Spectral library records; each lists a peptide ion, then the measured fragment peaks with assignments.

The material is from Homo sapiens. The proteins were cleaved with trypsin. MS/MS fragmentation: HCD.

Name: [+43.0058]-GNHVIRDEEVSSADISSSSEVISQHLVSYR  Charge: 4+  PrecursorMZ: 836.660
175.072	10	internal SS
175.119	15	y1
201.124	17	internal IS
270.145	74	?
274.104	18	internal SAD
316.150	14	internal EVS
324.141	15	a3
352.136	24	b3
361.136	23	internal SSAD
380.139	53	?
384.204	9	?
385.206	13	?
387.716	11	y6^2+
392.156	17	?
425.214	41	y3
451.205	13	b4
456.247	17	?
460.168	10	?
482.733	12	b8^2+
495.262	15	y8^2+
516.295	12	?
524.283	30	y4
525.751	12	?
533.256	12	?
538.221	13	?
538.743	15	b9-17^2+
539.224	31	?
547.254	54	b9^2+
566.219	31	?
567.221	70	?
577.246	11	?
578.239	11	?
596.789	34	b10^2+
631.302	12	b11-18^2+
631.803	15	b11-18^2+ iso1
637.366	29	y5
640.305	20	b11^2+
664.273	20	?
665.809	16	?
669.820	10	?
674.818	23	b12-18^2+
712.867	13	?
755.352	10	?
768.344	15	b14-17^2+
774.426	48	y6
776.852	77	b14^2+
793.449	14	?
796.411	10	y14^2+
820.404	10	?
833.396	19	b15^2+
839.922	28	y15^2+
867.909	11	b16-18^2+
876.914	10	b16^2+
902.485	25	y7
989.517	100	y8
1029.508	10	?
1093.501	25	b9
1102.602	52	y9
1192.570	11	b10
1201.668	21	y10
1330.712	16	y11
1417.745	15	y12
1552.697	14	b14
1678.835	15	y15
P(correct): 0.99

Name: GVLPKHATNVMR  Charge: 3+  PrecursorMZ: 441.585
110.072	17	immonium H
113.072	4	?
129.103	100	a2
130.087	12	?
131.083	8	?
136.077	10	?
147.114	18	?
157.098	30	b2
159.078	7	?
175.121	13	y1
183.150	7	internal LP-28
185.166	10	?
209.105	4	internal HA
211.146	4	internal LP
226.157	26	internal PK
231.126	15	?
244.168	14	?
258.146	8	?
276.157	4	?
290.666	9	?
299.011	4	?
306.161	4	y2
351.860	8	y9^3+
383.883	4	?
385.714	11	?
389.556	9	y10^3+
405.231	4	y3
405.706	11	y7-18^2+
409.173	19	?
414.714	48	y7^2+
419.701	12	?
431.719	7	?
432.222	7	?
472.283	15	?
478.766	13	y8^2+
479.261	8	?
494.261	9	?
518.284	13	y9-18^2+
519.275	23	y4
527.289	73	y9^2+
556.788	4	?
557.292	11	?
574.824	4	b11^2+
575.323	8	y10-17^2+
577.301	7	?
583.833	36	y10^2+
605.292	9	?
609.291	9	?
613.336	7	?
620.322	28	y5
673.359	9	?
680.420	8	?
691.360	37	y6
697.438	4	?
700.352	9	?
718.327	7	?
722.376	18	?
734.339	25	?
739.419	7	?
739.921	7	?
771.388	10	?
828.419	52	y7
858.460	18	?
956.516	8	y8
P(correct): 0.99

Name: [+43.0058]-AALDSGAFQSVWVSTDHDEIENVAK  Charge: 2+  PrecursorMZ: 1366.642
170.513	16	?
186.088	81	b2
203.388	16	?
271.175	29	a3
293.141	17	?
299.172	69	b3
300.154	56	internal ALD
313.113	18	?
331.124	18	internal DSGA
397.959	17	?
400.101	16	?
414.198	38	b4
426.196	17	?
431.261	36	y4
453.948	25	?
540.241	97	b6-18
541.225	26	?
552.420	17	?
558.252	58	b6
560.301	17	y5
574.226	16	?
612.261	38	?
629.289	100	b7
634.877	25	?
685.246	40	?
706.085	17	?
713.854	18	?
742.374	26	?
758.728	16	?
798.326	23	?
802.432	17	y7
831.356	17	?
895.013	16	?
911.715	16	?
927.372	32	?
971.390	19	?
999.337	16	?
1010.611	25	?
1033.136	16	?
1041.413	33	?
1047.630	19	?
1052.775	19	?
1054.519	50	y9
1076.181	19	?
1095.919	17	?
1127.563	19	?
1140.478	34	?
1160.248	18	?
1167.354	18	?
1270.596	19	y11
1327.555	18	?
1357.629	94	y12
1407.602	18	?
1426.624	26	?
1456.693	36	y13
1480.721	17	?
1642.768	93	y14
1646.402	18	?
1720.761	18	?
1742.858	32	?
1811.840	19	y16-17
1829.871	39	?
1848.908	28	?
1923.564	17	?
P(correct): 0.99

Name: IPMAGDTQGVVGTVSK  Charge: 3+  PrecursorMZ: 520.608
120.081	12	?
129.066	6	internal AG
129.102	20	y1-18
147.113	7	y1
149.045	7	?
157.097	4	internal GV
167.055	14	?
211.144	5	b2
216.134	5	y2-18
219.149	14	?
229.100	4	internal PM
234.145	28	y2
239.095	4	?
240.134	13	internal VGT-18
258.145	8	internal VGT
281.051	4	?
299.062	55	?
300.062	55	?
300.135	7	internal PMA
301.059	16	?
311.208	5	?
327.167	5	?
333.213	13	y3
334.657	7	?
339.202	7	?
342.144	4	?
343.170	6	?
344.976	9	?
345.977	11	?
357.158	4	internal PMAG
359.028	5	?
360.028	8	?
398.685	9	?
413.220	7	b4
416.037	17	?
417.034	6	?
434.260	8	y4
436.203	6	?
470.244	5	b5
472.186	21	internal PMAGD
473.273	10	y5-18
491.282	70	y5
555.221	6	?
566.293	4	?
572.342	10	y6-18
585.271	24	b6
590.267	5	?
590.350	100	y6
668.306	16	b7-18
685.333	6	?
686.316	12	b7
689.414	10	y7
701.289	5	?
703.345	20	?
746.441	45	y8
758.308	4	?
794.406	18	?
814.377	8	b8
843.399	6	a9
853.385	6	b9-18
854.374	12	b9-17
871.397	34	b9
953.437	5	b10-17
970.467	6	b10
P(correct): 0.95